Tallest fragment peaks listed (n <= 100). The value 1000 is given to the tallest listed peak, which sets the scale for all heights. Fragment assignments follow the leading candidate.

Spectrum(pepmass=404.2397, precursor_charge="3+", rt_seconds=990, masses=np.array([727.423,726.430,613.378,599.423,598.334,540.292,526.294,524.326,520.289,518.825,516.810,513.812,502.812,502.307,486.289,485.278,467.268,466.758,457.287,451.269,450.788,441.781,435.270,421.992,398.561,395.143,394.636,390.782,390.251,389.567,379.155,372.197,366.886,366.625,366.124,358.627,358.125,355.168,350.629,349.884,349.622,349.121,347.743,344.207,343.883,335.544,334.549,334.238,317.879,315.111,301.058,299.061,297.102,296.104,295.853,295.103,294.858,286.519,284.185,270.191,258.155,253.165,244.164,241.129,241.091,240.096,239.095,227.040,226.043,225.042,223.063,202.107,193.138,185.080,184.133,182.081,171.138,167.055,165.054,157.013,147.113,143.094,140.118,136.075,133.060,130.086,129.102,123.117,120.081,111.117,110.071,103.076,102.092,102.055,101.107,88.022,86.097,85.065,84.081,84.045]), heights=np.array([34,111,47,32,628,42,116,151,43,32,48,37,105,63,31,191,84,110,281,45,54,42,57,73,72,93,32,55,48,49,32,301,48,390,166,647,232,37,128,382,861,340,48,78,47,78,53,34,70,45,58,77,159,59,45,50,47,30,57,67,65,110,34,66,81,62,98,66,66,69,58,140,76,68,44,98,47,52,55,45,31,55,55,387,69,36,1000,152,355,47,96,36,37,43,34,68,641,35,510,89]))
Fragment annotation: y1 +Y 182.081 | y4 +LRF 598.334 | y5 +K 726.430 | b2 +TR 258.155 | b3 +N 372.197 | b4 +L 485.278 | b5 +K 613.378 | b7++ +LR 441.781 | b2-NH3 241.129 | b3-NH3 355.168 | b4-H2O 467.268 | a3 344.207 | a4 457.287 | prec-NH3+++ 398.561 | Imm-K-NH3 84.081 | Imm-L/I 86.097 | Imm-K 101.107 | Imm-F 120.081 | Imm-Y 136.075
ID: TRNLKLRFY
ID confidence: 99%
Competing matches: none
Modified residues: none; Chemical formula: C56H91N17O13; Calculated mass: 1209.6982 Da; Share of listed intensity explained: 32%; Backbone bonds with an ion: 6 of 8; Organism: Homo sapiens; Precursor neutral mass: 1209.697 Da

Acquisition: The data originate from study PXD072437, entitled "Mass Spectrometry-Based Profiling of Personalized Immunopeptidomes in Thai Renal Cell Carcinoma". The sample comes from Homo sapiens. Sample details: material: kidney tumour tissue; clinical group: renal cell carcinoma; extract: HLA class I immunopeptides (W6/32 immunoprecipitation); fraction: 3. No protease was used to prepare these peptides. Tandem mass spectra were obtained on Q Exactive HF.